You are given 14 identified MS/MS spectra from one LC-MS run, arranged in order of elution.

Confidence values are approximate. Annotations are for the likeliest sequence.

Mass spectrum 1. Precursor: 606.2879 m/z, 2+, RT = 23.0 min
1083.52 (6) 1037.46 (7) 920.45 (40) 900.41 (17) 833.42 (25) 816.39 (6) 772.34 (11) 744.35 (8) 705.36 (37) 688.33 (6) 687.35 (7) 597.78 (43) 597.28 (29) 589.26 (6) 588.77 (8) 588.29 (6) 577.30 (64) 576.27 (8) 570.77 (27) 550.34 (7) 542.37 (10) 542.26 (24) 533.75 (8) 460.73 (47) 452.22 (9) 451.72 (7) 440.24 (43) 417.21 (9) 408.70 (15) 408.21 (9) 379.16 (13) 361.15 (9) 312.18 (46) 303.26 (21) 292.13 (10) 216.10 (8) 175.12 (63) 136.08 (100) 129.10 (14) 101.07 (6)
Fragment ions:
- y1 +R, 175.12
- y2 +H, 312.18
- y3 +Q, 440.24
- y4 +H, 577.30
- y5 +Q, 705.36
- y6 +Q, 833.42
- y6^2, 417.21
- y7 +S, 920.45
- y7^2, 460.73
- y8 +Y, 1083.52
- y8^2, 542.26
- y9^2 +G, 570.77
- b3 +AGY, 292.13
- b4 +S, 379.16
- b7 +QQH, 772.34
- b8 +Q, 900.41
- b9 +H, 1037.46
- y5-NH3, 688.33
- y6-NH3, 816.39
- y6-NH3^2, 408.70
- y7-H2O^2, 451.72
- y7-NH3^2, 452.22
- y8-NH3^2, 533.75
- b4-H2O, 361.15
- a2, 101.07
- a7, 744.35
- precursor-H2O^2, 597.28
- precursor-NH3^2, 597.78
- int SQ, 216.10
- imm(Y), 136.08
First choice: AGYSQQHQHR, 0.99
Explained intensity: 88% | Protein: DnaJ homolog subfamily B member 14 (DNAJB14, Q8TBM8) | Position in protein: 223-232 | Order taken from the database: none

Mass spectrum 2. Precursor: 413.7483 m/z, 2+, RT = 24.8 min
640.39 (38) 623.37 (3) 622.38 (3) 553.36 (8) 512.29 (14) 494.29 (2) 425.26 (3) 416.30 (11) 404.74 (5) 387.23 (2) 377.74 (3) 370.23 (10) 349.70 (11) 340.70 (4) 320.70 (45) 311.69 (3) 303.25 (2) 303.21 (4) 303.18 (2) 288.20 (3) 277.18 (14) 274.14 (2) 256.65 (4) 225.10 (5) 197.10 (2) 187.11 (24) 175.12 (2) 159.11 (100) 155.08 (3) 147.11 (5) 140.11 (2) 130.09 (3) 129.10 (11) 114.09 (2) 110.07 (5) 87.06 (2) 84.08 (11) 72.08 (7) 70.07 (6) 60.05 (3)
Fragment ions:
- y1 +K, 147.11
- y2 +R, 303.21
- y3 +L, 416.30
- y4 +H, 553.36
- y4^2, 277.18
- y5 +S, 640.39
- y5^2, 320.70
- y6^2 +V, 370.23
- b2 +SV, 187.11
- b3 +S, 274.14
- b6^2 +HLR, 340.70
- y1-H2O, 129.10
- y1-NH3, 130.09
- y5-H2O, 622.38
- y5-NH3, 623.37
- y5-H2O^2, 311.69
- a1, 60.05
- a2, 159.11
- precursor-H2O^2, 404.74
- int SH-CO, 197.10
- int SH, 225.10
- int SHLR, 494.29
- imm(V), 72.08
- imm(K-NH3), 84.08
- imm(H), 110.07
First choice: SVSHLRK, 0.99
Explained intensity: 84% | Protein: Annexin A5 (ANXA5, P08758) | Position in protein: 202-208 | Order taken from the database: none

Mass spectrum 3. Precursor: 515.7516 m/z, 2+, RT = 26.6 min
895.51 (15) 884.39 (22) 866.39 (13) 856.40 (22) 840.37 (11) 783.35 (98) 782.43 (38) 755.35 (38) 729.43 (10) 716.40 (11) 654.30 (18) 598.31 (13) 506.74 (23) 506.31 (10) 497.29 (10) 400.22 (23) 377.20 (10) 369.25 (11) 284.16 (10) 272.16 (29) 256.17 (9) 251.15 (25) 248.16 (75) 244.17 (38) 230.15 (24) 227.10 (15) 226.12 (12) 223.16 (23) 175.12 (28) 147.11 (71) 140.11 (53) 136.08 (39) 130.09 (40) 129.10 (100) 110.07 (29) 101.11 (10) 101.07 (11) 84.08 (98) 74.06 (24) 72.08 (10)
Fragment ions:
- y1 +K, 147.11
- y2 +T, 248.16
- b3 +YGR, 377.20
- b6 +YGG, 654.30
- b7 +E, 783.35
- b8 +T, 884.39
- y1-H2O, 129.10
- y1-NH3, 130.09
- y2-H2O, 230.15
- b8-H2O, 866.39
- a7, 755.35
- a8, 856.40
- precursor-H2O^2, 506.74
- imm(T), 74.06
- imm(K-NH3), 84.08
- imm(K), 101.11
- imm(Y), 136.08
First choice: YGRYGGETK, 0.99
Explained intensity: 62% | Protein: Serine/arginine-rich splicing factor 7 (SRSF7, Q16629) | Position in protein: 4-12 | Order taken from the database: Y1-R3, Y4-G6

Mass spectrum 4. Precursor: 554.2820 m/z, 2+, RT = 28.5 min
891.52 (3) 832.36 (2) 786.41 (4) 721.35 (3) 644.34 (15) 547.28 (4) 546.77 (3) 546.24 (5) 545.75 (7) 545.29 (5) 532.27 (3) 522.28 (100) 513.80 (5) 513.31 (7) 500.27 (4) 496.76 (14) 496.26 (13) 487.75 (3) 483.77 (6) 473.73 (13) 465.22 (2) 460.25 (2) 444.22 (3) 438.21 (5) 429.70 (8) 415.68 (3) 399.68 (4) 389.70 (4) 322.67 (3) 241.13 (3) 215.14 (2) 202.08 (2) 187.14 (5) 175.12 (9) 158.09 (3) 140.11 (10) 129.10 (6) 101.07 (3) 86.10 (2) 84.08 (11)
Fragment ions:
- y1 +R, 175.12
- y7, 721.35
- b4, 444.22
- y1-NH3, 158.09
- y8-CH4SO, 786.41
- b2-NH3, 241.13
- precursor-CH4SO^2, 522.28
- precursor-H2O^2, 545.29
- imm(L/I), 86.10
First choice: TREGALSM[Oxidation]AR, 0.90
Explained intensity: 43% | Protein: MYG1 exonuclease (MYG1, Q9HB07) | Position in protein: 354-363 | Order taken from the database: T1-E3, A5-A9

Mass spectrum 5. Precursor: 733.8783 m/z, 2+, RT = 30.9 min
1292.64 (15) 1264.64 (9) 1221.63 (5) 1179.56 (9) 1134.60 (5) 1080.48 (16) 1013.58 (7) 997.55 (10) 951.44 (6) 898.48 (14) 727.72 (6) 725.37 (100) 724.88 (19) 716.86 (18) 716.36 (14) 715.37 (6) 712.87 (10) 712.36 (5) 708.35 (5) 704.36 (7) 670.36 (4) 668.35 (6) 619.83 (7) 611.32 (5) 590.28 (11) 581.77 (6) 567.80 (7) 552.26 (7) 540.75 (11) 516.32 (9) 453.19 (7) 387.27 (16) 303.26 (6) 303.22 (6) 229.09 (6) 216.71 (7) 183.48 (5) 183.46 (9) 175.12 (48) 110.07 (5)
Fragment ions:
- y1 +R, 175.12
- y3 +VI, 387.27
- y4 +E, 516.32
- y10^2, 619.83
- b2 +NN, 229.09
- b4 +SH, 453.19
- b5 +V, 552.26
- b8 +NRE, 951.44
- b9 +E, 1080.48
- b9^2, 540.75
- b10 +V, 1179.56
- b10^2, 590.28
- b11 +I, 1292.64
- y7-NH3, 898.48
- y8-NH3, 997.55
- y9-NH3, 1134.60
- y9-NH3^2, 567.80
- y10-NH3, 1221.63
- y10-NH3^2, 611.32
- y11-NH3^2, 668.35
- b10-NH3^2, 581.77
- a11, 1264.64
- precursor-H2O^2, 724.88
- precursor-NH3^2, 725.37
- imm(H), 110.07
First choice: NNSHVNREEVIR, 0.99
Explained intensity: 76% | Protein: THUMP domain-containing protein 1 (THUMPD1, Q9NXG2) | Position in protein: 204-215 | Order taken from the database: S3-H4, N6-E8

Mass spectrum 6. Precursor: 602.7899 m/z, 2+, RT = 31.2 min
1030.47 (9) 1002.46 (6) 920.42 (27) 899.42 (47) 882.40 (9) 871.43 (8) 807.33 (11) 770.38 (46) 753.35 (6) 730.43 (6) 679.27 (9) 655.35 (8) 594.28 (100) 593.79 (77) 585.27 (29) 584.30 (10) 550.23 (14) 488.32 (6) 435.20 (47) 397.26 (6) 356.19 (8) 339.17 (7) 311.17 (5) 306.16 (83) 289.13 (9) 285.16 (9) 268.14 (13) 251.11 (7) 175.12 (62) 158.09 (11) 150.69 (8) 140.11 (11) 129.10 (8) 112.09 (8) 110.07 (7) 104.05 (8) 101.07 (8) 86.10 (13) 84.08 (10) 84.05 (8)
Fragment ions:
- y1 +R, 175.12
- y2 +M, 306.16
- y3 +E, 435.20
- y4 +D, 550.23
- y5 +E, 679.27
- y6 +Q, 807.33
- y7 +L, 920.42
- b2 +QR, 285.16
- b5 +LQE, 655.35
- b6 +D, 770.38
- b7 +E, 899.42
- b8 +M, 1030.47
- y1-NH3, 158.09
- y2-NH3, 289.13
- b2-NH3, 268.14
- b6-NH3, 753.35
- b7-NH3, 882.40
- a1, 101.07
- a7, 871.43
- a8, 1002.46
- precursor-H2O^2, 593.79
- precursor-NH3^2, 594.28
- imm(E-H2O), 84.05
- imm(L/I), 86.10
- imm(M), 104.05
- imm(R-NH3), 112.09
First choice: QRLQEDEMR, 0.99
Explained intensity: 84% | Protein: UBX domain-containing protein 1 (UBXN1, Q04323) | Position in protein: 136-144 | Order taken from the database: Q1-R2

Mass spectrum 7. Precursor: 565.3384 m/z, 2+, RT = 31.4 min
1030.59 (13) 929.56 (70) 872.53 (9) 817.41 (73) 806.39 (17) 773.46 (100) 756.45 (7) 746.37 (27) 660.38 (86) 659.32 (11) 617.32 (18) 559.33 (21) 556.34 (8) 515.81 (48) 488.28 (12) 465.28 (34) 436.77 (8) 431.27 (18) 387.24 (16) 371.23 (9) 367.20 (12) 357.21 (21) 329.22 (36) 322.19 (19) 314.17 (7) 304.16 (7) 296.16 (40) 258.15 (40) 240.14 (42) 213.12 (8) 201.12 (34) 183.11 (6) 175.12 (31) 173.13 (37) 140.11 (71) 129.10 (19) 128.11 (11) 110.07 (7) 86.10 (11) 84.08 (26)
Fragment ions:
- y1 +R, 175.12
- y4 +GAK, 431.27
- y5 +Q, 559.33
- y6 +T, 660.38
- y7 +I, 773.46
- y7^2, 387.24
- y8 +V, 872.53
- y8^2, 436.77
- y9 +G, 929.56
- y9^2, 465.28
- y10 +T, 1030.59
- y10^2, 515.81
- b2 +VT, 201.12
- b3 +G, 258.15
- b4 +V, 357.21
- b2-H2O, 183.11
- b3-H2O, 240.14
- a2, 173.13
- a4, 329.22
- precursor-H2O^2, 556.34
- int TGVI, 371.23
- imm(K-NH3), 84.08
- imm(L/I), 86.10
First choice: VTGVITQGAKR, 0.99
Explained intensity: 66% | Protein: EGF-like repeat and discoidin I-like domain-containing protein 3 (EDIL3, O43854) | Position in protein: 226-236 | Order taken from the database: G8-K10

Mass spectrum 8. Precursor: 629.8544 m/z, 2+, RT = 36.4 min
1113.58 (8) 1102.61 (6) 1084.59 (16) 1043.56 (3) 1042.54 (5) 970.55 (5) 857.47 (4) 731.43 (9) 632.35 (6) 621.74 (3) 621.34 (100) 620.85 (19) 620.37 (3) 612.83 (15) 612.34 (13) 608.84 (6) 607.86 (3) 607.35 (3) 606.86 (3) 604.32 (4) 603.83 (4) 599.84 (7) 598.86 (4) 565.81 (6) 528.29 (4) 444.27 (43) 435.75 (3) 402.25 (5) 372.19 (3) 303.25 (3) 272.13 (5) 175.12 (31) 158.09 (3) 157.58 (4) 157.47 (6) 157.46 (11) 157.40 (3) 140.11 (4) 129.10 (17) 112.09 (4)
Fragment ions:
- y1 +R, 175.12
- y3 +LN, 402.25
- y5 +MV, 632.35
- y6 +V, 731.43
- y7^2 +R, 444.27
- y10^2 +AGD, 565.81
- b4, 372.19
- b5 +R, 528.29
- b8 +VMV, 857.47
- b9 +L, 970.55
- b10 +N, 1084.59
- y1-NH3, 158.09
- y2-NH3, 272.13
- y7-NH3^2, 435.75
- y9-NH3, 1042.54
- y10-NH3, 1113.58
- precursor-H2O^2, 620.85
- precursor-NH3^2, 621.34
- imm(R-NH3), 112.09
First choice: KAGDRVMVLNR, 0.99
Explained intensity: 70% | Protein: Synaptic vesicle membrane protein VAT-1 homolog (VAT1, Q99536) | Position in protein: 129-139 | Order taken from the database: A2-D4, M7-V8

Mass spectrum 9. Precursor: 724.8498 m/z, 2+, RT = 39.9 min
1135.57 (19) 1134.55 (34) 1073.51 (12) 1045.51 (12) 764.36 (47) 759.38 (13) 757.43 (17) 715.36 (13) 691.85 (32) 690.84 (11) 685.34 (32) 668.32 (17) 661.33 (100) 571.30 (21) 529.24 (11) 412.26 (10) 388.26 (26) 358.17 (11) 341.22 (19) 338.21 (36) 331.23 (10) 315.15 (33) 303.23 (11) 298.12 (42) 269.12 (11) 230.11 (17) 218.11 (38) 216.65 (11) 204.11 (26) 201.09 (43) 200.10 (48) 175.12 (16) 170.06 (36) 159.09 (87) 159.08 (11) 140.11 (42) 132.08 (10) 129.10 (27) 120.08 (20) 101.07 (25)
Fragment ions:
- y2 +QA, 218.11
- y8, 764.36
- y11 +KQN, 1134.55
- b2 +WQ, 315.15
- b4 +KQ, 571.30
- b5 +N, 685.34
- b9, 1073.51
- y2-H2O, 200.10
- y2-NH3, 201.09
- y4-H2O, 358.17
- b2-NH3, 298.12
- int GT, 159.08
- int TQ, 230.11
- imm(Q), 101.07
- imm(F), 120.08
- imm(W), 159.09
First choice: WQKQNPSGFGTQA, 0.90
Explained intensity: 49% | Protein: UDP-glucose 4-epimerase (GALE, Q14376) | Position in protein: 336-348 | Order taken from the database: W1-Q2, K3-Q4, P6-F9, G10-T11, Q12-A13

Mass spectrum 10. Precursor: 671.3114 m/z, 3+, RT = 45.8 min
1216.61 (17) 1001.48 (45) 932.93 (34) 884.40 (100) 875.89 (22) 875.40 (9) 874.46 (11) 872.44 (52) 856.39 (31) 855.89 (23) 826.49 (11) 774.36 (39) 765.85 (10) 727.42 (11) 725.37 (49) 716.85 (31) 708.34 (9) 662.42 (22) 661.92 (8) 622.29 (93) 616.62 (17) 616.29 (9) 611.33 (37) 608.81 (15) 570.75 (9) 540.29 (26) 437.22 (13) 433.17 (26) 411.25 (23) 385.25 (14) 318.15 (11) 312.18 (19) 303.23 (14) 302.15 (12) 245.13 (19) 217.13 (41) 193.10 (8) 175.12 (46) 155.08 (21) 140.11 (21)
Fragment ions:
- y1 +R, 175.12
- y2 +H, 312.18
- y3 +V, 411.25
- y4 +E, 540.29
- y5 +A, 611.33
- y6 +N, 725.37
- y7 +F, 872.44
- y8 +E, 1001.48
- y10 +SK, 1216.61
- y10^2, 608.81
- y12^2 +SE, 716.85
- y13^2 +D, 774.36
- y14^2 +Y, 855.89
- y15^2 +G, 884.40
- y16^2 +P, 932.93
- y16^3, 622.29
- b2 +FP, 245.13
- b3 +G, 302.15
- b10^2, 570.75
- y6-NH3, 708.34
- y13-NH3^2, 765.85
- y15-H2O^2, 875.40
- y15-NH3^2, 875.89
- a2, 217.13
- int PG, 155.08
- int PGY, 318.15
- int PGYD, 433.17
- y14^2 13C, 856.39
First choice: FPGYDSESKEFNAEVHR, 0.99
Explained intensity: 84% | Protein: Large ribosomal subunit protein uL18 (RPL5, P46777) | Position in protein: 180-196 | Order taken from the database: S6-E7, S8-K9

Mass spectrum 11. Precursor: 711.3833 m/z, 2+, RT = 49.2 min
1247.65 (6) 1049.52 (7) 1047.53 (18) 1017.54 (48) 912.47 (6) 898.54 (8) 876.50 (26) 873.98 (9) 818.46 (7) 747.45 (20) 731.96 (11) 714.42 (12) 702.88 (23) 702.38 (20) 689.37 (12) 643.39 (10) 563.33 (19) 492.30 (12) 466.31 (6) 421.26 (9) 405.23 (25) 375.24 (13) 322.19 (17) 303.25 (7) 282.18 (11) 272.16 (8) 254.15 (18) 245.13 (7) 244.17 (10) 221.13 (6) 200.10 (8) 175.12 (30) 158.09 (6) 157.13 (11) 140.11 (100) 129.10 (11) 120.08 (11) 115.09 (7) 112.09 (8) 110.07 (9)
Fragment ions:
- y1 +R, 175.12
- y3 +LS, 375.24
- y9, 1017.54
- b3 +FTR, 405.23
- b9, 1047.53
- b11 +LS, 1247.65
- y1-NH3, 158.09
- y2-NH3, 245.13
- a2, 221.13
- precursor-H2O^2, 702.38
- imm(R-NH3), 112.09
- imm(F), 120.08
- precursor-H2O^2 13C, 702.88
First choice: FTRPLTMAELSR, 0.90
Explained intensity: 36% | Protein: Protein KTI12 homolog (KTI12, Q96EK9) | Position in protein: 309-320 | Order taken from the database: F1-R3, P4-E9, L10-S11

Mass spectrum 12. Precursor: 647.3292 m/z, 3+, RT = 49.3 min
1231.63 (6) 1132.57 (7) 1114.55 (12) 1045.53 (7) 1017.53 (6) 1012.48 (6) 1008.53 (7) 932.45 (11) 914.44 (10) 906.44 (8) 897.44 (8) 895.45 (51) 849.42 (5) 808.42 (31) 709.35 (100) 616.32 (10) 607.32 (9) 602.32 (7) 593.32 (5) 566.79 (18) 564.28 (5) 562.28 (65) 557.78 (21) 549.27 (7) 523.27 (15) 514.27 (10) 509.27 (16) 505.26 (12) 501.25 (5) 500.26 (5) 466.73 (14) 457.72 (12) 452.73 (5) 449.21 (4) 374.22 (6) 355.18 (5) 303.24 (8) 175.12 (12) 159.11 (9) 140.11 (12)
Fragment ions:
- y1 +R, 175.12
- y3 +QA, 374.22
- y4 +M, 505.26
- y5 +G, 562.28
- y6 +F, 709.35
- y6^2, 355.18
- y7 +V, 808.42
- y8 +S, 895.45
- y9 +L, 1008.53
- y17^2, 906.44
- b9, 932.45
- b9^2, 466.73
- b10 +L, 1045.53
- b10^2, 523.27
- b11 +S, 1132.57
- b11^2, 566.79
- b12 +V, 1231.63
- b12^2, 616.32
- y17-H2O^2, 897.44
- b9-H2O, 914.44
- b9-H2O^2, 457.72
- b10-H2O^2, 514.27
- b11-H2O, 1114.55
- b11-H2O^2, 557.78
- b12-H2O^2, 607.32
- a10, 1017.53
First choice: KDDRTGTGTLSVFGMQAR, 0.99
Explained intensity: 83% | Protein: Thymidylate synthase (TYMS, P04818) | Position in protein: 47-64 | Order taken from the database: D2-T9, Q16-A17

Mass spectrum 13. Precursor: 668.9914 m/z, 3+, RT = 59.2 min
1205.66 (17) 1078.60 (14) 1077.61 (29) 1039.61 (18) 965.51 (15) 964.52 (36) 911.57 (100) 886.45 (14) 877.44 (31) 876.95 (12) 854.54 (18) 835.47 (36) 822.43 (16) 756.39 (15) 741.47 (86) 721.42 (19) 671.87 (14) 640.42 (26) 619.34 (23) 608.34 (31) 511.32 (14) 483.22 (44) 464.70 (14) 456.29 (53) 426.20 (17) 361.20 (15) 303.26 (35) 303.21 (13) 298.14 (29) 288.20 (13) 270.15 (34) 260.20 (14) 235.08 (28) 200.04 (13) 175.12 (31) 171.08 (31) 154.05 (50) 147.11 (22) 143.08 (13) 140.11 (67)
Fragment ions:
- y1 +K, 147.11
- y2 +I, 260.20
- y5 +SNF, 608.34
- y6 +L, 721.42
- y7 +N, 835.47
- y8 +E, 964.52
- y9 +L, 1077.61
- y10 +Q, 1205.66
- y11^2 +H, 671.87
- b2 +SM[Oxidation], 235.08
- b7^2, 464.70
- y12-NH3^2, 756.39
- y14-H2O^2, 876.95
- y14-NH3^2, 877.44
- b2-CH4SO, 171.08
First choice: SM[Oxidation]QNWHQLENLSNFIK, 0.99
Explained intensity: 31% | Protein: Calponin-2 (CNN2, Q99439) | Position in protein: 78-93 | Order taken from the database: S1-M2, Q3-W5, S12-F14

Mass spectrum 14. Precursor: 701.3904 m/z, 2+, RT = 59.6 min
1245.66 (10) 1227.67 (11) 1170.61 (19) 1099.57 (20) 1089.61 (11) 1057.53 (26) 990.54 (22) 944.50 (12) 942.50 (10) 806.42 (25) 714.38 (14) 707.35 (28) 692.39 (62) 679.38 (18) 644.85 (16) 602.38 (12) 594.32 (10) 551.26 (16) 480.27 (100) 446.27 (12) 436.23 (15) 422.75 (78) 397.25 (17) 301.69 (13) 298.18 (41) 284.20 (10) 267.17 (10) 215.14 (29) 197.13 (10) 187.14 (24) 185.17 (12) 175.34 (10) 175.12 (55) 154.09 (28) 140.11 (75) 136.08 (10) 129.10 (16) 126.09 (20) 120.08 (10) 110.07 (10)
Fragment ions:
- y1 +R, 175.12
- y4 +LAS, 446.27
- y5 +R, 602.38
- y7^2 +IE, 422.75
- y8^2 +D, 480.27
- y10^2 +LD, 594.32
- y11^2 +T, 644.85
- b2 +LT, 215.14
- y8-NH3, 942.50
- y9-NH3, 1057.53
- y10-NH3, 1170.61
- b2-H2O, 197.13
- a2, 187.14
- precursor-H2O^2, 692.39
First choice: LTLDDIERLASR, 0.99
Explained intensity: 49% | Protein: Ubiquitin-like protein 4A (UBL4A, P11441) | Position in protein: 130-141 | Order taken from the database: L3-D4, I6-E7, L9-S11

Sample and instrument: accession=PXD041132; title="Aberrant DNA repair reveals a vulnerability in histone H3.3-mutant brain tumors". The sample originates from Homo sapiens. The study asks how pediatric glioma histone H3.3 mutations (K27M, G34R, G34V) affect histone modifications alongside aberrant DNA repair. U2OS cells expressing SNAP-tagged wild-type or mutant H3.3 were extracted, and histone bands were profiled for post-translational modifications by label-free LC-MS/MS, with solvent blanks included. Protein cleavage by trypsin. Acquired on Q Exactive HF with HCD.